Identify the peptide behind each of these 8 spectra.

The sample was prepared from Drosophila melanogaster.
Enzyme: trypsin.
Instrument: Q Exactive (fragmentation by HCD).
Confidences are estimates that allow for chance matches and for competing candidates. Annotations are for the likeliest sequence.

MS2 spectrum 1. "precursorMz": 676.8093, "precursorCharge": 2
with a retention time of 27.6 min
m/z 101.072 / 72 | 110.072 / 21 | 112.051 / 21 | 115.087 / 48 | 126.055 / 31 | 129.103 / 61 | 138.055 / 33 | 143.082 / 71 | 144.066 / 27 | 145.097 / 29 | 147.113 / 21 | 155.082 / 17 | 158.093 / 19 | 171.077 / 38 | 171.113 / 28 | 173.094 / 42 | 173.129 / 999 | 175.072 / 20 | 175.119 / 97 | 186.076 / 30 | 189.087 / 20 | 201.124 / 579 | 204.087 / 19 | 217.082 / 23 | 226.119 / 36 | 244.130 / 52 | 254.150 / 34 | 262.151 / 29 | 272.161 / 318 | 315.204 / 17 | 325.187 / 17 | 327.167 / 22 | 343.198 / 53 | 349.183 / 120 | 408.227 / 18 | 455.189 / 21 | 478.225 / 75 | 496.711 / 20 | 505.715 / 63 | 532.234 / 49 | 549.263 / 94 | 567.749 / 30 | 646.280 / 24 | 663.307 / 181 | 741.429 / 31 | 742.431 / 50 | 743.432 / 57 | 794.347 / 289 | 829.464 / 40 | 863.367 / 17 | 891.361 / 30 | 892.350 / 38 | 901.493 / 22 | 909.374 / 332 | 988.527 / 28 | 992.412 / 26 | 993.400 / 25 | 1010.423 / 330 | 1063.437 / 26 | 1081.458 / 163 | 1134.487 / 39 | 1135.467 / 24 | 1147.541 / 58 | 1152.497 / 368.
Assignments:
* 175.119 = y1+ +R
* 262.151 = y2+ +S
* 349.183 = y3+ +S
* 478.225 = y4+ +E
* 549.263 = y5+ +A
* 663.307 = y6+ +N
* 794.347 = y7+ +M
* 909.374 = y8+ +N[Deamidated]
* 455.189 = y8++
* 1010.423 = y9+ +T
* 505.715 = y9++
* 1081.458 = y10+ +A
* 1152.497 = y11+ +A
* 201.124 = b2+ +TV
* 272.161 = b3+ +A
* 343.198 = b4+ +A
* 158.093 = y1-NH3+
* 532.234 = y5-NH3+
* 646.280 = y6-NH3+
* 891.361 = y8-H2O+
* 892.350 = y8-NH3+
* 992.412 = y9-H2O+
* 993.400 = y9-NH3+
* 496.711 = y9-H2O++
* 1134.487 = y11-H2O+
* 1135.467 = y11-NH3+
* 567.749 = y11-H2O++
* 254.150 = b3-H2O+
* 325.187 = b4-H2O+
* 173.129 = a2+
* 315.204 = a4+
* 115.087 = internal AA-CO
* 143.082 = internal AA
* 171.113 = internal VA
* 175.072 = internal SS
* 189.087 = internal TN[Deamidated]-CO
* 217.082 = internal TN[Deamidated]
* 226.119 = internal AAT-H2O
* 244.130 = internal AAT
Suggested sequence: TVAATN[Deamidated]MNAESSR, very strong
Precursor error: +0.2 ppm

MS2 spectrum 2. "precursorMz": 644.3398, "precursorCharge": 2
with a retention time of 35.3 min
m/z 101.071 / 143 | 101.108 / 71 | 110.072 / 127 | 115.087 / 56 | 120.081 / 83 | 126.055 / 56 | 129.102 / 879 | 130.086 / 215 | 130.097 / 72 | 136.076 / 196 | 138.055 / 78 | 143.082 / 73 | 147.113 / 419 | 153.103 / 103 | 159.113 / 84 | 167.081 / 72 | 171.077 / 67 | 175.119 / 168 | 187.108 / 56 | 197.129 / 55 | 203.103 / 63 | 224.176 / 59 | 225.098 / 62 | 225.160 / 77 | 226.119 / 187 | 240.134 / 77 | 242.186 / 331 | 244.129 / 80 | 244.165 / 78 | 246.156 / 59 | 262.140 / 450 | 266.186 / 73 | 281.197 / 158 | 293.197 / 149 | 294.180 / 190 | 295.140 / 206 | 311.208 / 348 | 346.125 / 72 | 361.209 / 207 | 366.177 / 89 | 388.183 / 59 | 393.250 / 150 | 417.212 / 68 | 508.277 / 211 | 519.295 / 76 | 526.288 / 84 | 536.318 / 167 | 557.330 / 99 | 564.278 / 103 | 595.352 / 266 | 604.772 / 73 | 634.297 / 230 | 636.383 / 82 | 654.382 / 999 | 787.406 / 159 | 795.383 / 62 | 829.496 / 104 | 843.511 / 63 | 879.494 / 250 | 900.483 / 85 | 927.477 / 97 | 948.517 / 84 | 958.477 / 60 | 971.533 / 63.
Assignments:
* 147.113 = y1+ +K
* 262.140 = y2+ +D
* 361.209 = y3+ +V
* 557.330 = y5+ +PV
* 654.382 = y6+ +P
* 879.494 = y8+ +PQ
* 242.186 = b2+ +KL
* 634.297 = b5+ +S[Phospho]PQ
* 366.177 = b6++ +P
* 927.477 = b8+ +PV
* 129.102 = y1-H2O+
* 130.086 = y1-NH3+
* 244.129 = y2-H2O+
* 948.517 = y9-H3PO4+
* 224.176 = b2-H2O+
* 225.160 = b2-NH3+
* 311.208 = b3-H3PO4+
* 536.318 = b5-H3PO4+
* 829.496 = b8-H3PO4+
* 101.108 = a1+
* 595.352 = p-H3PO4++
* 197.129 = internal PV
* 226.119 = internal PQ
* 294.180 = internal PPV
* 393.250 = internal PPVV
* 508.277 = internal PPVVD
* 519.295 = internal PQPPV
* 101.071 = immonium Q
Suggested sequence: KLS[Phospho]PQPPVVDK, very strong
Precursor error: +1.2 ppm

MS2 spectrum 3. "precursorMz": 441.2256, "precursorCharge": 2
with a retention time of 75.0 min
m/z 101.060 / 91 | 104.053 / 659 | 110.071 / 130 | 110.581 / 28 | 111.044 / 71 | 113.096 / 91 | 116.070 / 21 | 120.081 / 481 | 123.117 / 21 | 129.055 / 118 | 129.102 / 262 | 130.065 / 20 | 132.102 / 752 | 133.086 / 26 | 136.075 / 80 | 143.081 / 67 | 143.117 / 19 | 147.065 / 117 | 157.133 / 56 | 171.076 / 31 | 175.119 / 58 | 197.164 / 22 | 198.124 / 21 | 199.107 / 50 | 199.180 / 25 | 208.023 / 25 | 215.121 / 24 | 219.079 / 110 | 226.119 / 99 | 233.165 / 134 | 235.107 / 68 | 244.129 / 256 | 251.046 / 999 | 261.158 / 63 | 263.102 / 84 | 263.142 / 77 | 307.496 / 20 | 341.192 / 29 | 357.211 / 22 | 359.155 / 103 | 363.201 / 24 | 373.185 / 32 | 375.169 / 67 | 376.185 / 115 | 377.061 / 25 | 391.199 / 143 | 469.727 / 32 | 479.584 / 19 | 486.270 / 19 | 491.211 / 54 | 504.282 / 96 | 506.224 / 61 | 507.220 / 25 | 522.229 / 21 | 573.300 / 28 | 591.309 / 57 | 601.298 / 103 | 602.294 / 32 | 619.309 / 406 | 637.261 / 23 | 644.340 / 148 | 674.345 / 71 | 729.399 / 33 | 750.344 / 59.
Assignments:
* 132.102 = y1+ +L
* 263.142 = y2+ +M
* 244.129 = b2+ +KD
* 391.199 = b3+ +F
* 504.282 = b4+ +L
* 619.309 = b5+ +D
* 750.344 = b6+ +M
* 226.119 = b2-H2O+
* 373.185 = b3-H2O+
* 486.270 = b4-H2O+
* 601.298 = b5-H2O+
* 363.201 = a3+
* 591.309 = a5+
* 233.165 = internal FL-CO
* 235.107 = internal DF-CO
* 261.158 = internal FL
* 263.102 = internal DF
* 376.185 = internal DFL
* 491.211 = internal DFLD
* 104.053 = immonium M
* 120.081 = immonium F
Suggested sequence: KDFLDML, strong
Precursor error: +0.2 ppm
Peptide ends: one end was not made by the enzyme

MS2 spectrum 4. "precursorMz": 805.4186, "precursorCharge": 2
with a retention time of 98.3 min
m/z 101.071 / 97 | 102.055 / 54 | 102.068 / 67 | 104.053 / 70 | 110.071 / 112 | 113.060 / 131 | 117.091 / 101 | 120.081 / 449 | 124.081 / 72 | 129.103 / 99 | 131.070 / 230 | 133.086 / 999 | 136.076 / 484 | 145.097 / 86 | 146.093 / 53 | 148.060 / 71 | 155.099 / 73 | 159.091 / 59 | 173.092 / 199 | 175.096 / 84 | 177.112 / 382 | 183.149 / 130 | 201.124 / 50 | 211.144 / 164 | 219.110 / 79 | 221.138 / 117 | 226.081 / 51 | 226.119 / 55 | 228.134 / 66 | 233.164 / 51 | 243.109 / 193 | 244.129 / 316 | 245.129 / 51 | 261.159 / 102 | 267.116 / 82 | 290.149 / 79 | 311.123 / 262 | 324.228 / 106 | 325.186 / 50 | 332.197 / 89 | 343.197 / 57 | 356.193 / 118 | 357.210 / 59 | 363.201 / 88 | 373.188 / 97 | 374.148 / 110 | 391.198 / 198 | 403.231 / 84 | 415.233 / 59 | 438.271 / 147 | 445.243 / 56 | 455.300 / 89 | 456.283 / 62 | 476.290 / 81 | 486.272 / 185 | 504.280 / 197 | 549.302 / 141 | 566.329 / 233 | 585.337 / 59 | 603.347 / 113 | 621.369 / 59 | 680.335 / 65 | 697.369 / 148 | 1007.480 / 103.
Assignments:
* 148.060 = y1+ +E
* 311.123 = y2+ +Y
* 1007.480 = y8+
* 173.092 = b2+ +TA
* 244.129 = b3+ +A
* 391.198 = b4+ +F
* 504.280 = b5+ +L
* 603.347 = b6+ +V
* 226.119 = b3-H2O+
* 373.188 = b4-H2O+
* 486.272 = b5-H2O+
* 585.337 = b6-H2O+
* 145.097 = a2+
* 363.201 = a4+
* 290.149 = internal AAF
* 324.228 = internal PIL
* 332.197 = internal AFL
* 356.193 = internal LNQ
* 374.148 = internal NQM
* 403.231 = internal AAFL
* 438.271 = internal PILN
* 566.329 = internal PILNQ
* 697.369 = internal PILNQM
* 101.071 = immonium Q
* 102.055 = immonium E
* 104.053 = immonium M
* 120.081 = immonium F
* 136.076 = immonium Y
Suggested sequence: TAAFLVPILNQMYE, very strong
Precursor error: +0.3 ppm
Peptide ends: one end was not made by the enzyme

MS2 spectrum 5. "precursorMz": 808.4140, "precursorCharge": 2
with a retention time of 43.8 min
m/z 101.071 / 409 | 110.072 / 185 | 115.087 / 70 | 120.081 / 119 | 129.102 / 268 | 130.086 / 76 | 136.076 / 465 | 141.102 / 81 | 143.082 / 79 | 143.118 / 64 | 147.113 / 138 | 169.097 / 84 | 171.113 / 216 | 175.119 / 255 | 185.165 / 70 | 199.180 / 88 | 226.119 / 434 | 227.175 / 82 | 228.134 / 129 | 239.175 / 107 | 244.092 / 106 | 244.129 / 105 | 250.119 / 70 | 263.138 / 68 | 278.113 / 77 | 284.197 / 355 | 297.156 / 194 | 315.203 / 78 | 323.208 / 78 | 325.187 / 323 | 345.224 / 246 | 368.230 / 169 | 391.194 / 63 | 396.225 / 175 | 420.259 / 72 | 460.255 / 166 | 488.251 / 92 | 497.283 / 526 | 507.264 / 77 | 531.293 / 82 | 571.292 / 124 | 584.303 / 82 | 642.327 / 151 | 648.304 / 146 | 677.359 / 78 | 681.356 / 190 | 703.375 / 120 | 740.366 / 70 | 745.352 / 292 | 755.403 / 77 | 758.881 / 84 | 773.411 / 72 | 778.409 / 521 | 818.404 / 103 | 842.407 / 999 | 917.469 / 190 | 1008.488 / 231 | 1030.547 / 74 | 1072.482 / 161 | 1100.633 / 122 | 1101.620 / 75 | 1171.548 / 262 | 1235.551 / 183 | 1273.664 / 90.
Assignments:
* 175.119 = y1+ +R
* 345.224 = y3+ +GI
* 460.255 = y4+ +N[Deamidated]
* 703.375 = y6+ +KD
* 818.404 = y7+ +D
* 917.469 = y8+ +V
* 1030.547 = y9+ +I
* 1273.664 = y11+ +DQ
* 758.881 = y14++ +SGV
* 244.129 = b3+ +VSG
* 507.264 = y9-NH3++
* 571.292 = y10-NH3++
* 169.097 = b2-H2O+
* 226.119 = b3-H2O+
* 325.187 = b4-H2O+
* 681.356 = b7-H2O+
* 101.071 = immonium Q
Suggested sequence: VSGVDQIVDKDN[Deamidated]GIR, very strong
Precursor error: -4.9 ppm

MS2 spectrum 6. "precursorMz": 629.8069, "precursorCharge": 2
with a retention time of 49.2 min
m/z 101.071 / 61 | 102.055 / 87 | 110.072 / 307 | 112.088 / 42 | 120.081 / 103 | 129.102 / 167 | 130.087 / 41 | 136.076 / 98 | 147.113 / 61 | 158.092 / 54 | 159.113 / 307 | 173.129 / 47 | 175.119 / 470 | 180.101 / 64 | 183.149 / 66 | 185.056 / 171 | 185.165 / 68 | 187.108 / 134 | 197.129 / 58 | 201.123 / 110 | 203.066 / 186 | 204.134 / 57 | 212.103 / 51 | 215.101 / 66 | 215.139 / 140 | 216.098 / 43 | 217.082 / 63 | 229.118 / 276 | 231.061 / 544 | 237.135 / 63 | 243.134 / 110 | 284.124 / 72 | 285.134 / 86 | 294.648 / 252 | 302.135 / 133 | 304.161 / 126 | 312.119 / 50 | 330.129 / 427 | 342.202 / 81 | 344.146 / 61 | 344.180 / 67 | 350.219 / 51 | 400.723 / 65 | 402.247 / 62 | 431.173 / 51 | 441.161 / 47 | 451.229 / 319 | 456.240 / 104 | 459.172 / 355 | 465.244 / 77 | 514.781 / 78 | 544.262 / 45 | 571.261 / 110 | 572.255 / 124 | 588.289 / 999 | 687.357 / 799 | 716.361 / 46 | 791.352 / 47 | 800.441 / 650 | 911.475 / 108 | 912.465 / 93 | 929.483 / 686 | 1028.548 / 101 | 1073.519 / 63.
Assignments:
* 175.119 = y1+ +R
* 304.161 = y2+ +E
* 451.229 = y3+ +F
* 588.289 = y4+ +H
* 687.357 = y5+ +V
* 344.180 = y5++
* 800.441 = y6+ +L
* 400.723 = y6++
* 929.483 = y7+ +E
* 465.244 = y7++
* 1028.548 = y8+ +V
* 514.781 = y8++
* 231.061 = b2+ +DD
* 330.129 = b3+ +V
* 459.172 = b4+ +E
* 572.255 = b5+ +L
* 158.092 = y1-NH3+
* 571.261 = y4-NH3+
* 911.475 = y7-H2O+
* 912.465 = y7-NH3+
* 456.240 = y7-H2O++
* 312.119 = b3-H2O+
* 441.161 = b4-H2O+
* 203.066 = a2+
* 302.135 = a3+
* 544.262 = a5+
* 187.108 = internal DV-CO
* 201.123 = internal VE-CO
* 215.101 = internal DV
* 215.139 = internal EL-CO
* 229.118 = internal VE
* 237.135 = internal VH
* 243.134 = internal EL
* 285.134 = internal HF
* 342.202 = internal VEL
* 344.146 = internal DVE
* 350.219 = internal LVH
* 102.055 = immonium E
* 110.072 = immonium H
* 112.088 = immonium R-NH3
* 120.081 = immonium F
Suggested sequence: DDVELVHFER, very strong
Precursor error: +0.2 ppm
Peptide ends: one end was not made by the enzyme

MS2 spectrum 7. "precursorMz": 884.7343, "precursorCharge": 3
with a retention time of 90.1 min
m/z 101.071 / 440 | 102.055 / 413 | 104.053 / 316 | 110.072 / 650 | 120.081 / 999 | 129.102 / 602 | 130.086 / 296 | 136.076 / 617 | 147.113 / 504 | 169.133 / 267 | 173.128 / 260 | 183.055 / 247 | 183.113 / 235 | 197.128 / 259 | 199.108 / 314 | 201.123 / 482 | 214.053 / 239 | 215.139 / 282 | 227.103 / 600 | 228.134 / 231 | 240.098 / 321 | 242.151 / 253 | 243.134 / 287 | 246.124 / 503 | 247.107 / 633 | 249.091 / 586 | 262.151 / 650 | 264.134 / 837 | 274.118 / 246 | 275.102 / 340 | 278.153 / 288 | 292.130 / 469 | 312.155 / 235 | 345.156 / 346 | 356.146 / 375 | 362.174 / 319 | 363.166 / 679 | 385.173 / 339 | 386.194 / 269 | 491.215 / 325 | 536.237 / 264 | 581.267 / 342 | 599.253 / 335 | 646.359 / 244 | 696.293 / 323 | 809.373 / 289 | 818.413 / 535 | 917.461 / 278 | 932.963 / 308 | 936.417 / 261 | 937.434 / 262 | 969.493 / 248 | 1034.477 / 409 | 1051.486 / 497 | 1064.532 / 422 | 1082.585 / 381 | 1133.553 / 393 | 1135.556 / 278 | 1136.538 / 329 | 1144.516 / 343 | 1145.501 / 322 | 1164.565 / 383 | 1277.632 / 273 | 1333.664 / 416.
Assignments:
* 147.113 = y1+ +K
* 278.153 = y2+ +M
* 536.237 = y4+ +EE
* 1034.477 = y8+
* 1133.553 = y9+ +V
* 1333.664 = y11+ +SI
* 1144.516 = y19++
* 292.130 = b2+ +QY
* 363.166 = b3+ +A
* 129.102 = y1-H2O+
* 130.086 = y1-NH3+
* 274.118 = b2-H2O+
* 275.102 = b2-NH3+
* 345.156 = b3-H2O+
* 101.071 = a1+
* 264.134 = a2+
* 356.146 = internal PEE
* 102.055 = immonium E
* 104.053 = immonium M
* 110.072 = immonium H
* 136.076 = immonium Y
Suggested sequence: QYAPEEAEMMHSIVEQLQEEMK at M+2, strong

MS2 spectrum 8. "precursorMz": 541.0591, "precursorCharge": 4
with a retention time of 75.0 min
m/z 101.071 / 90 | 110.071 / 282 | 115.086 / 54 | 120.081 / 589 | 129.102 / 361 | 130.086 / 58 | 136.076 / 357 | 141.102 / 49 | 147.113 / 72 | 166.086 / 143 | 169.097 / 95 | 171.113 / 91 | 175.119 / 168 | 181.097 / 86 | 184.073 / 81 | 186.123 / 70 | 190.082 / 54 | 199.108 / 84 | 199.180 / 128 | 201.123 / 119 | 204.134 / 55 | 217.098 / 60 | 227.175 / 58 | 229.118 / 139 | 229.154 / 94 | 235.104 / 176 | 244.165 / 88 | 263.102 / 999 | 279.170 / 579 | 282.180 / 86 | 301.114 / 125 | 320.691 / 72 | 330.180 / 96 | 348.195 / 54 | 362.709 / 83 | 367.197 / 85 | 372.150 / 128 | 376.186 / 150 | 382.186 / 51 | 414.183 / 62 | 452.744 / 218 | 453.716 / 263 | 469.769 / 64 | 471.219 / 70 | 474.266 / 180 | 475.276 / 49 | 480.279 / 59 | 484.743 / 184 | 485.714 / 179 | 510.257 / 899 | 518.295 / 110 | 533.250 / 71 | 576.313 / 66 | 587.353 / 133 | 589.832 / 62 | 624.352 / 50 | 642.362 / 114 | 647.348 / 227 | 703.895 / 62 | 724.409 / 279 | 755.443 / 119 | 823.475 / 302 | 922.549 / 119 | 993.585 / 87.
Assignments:
* 175.119 = y1+ +R
* 587.353 = y5+
* 724.409 = y6+ +H
* 362.709 = y6++
* 823.475 = y7+ +V
* 922.549 = y8+ +V
* 993.585 = y9+ +A
* 589.832 = y11++ +GQ
* 647.348 = y12++ +N[Deamidated]
* 703.895 = y13++ +L
* 474.266 = b4+
* 642.362 = b6+ +PA
* 755.443 = b7+ +L
* 624.352 = b6-H2O+
* 576.313 = b11-NH3++
* 282.180 = internal PAL
* 301.114 = internal N[Deamidated]GQ
* 367.197 = internal PTPA
* 372.150 = internal N[Deamidated]GQA
* 480.279 = internal PTPAL
* 101.071 = immonium Q
* 110.071 = immonium H
* 120.081 = immonium F
Suggested sequence: FKPTPALLN[Deamidated]GQAVVHLGLER, strong
Precursor error: +0.8 ppm